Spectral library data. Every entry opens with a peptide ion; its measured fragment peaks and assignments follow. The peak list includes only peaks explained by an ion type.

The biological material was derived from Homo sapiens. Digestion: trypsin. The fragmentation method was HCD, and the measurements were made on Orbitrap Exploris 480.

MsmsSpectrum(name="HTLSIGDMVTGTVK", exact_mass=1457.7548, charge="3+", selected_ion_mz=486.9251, mzs=np.array([129.102, 147.113, 239.113, 347.228, 421.219, 439.227, 505.297, 604.367, 724.358]), intensities=np.array([92, 56, 35, 56, 32, 35, 100, 59, 67]), label=["y1-H2O", "y1", "b2", "y3", "b4-H2O", "b4", "y5", "y6", "b7"])
Match probability: 99%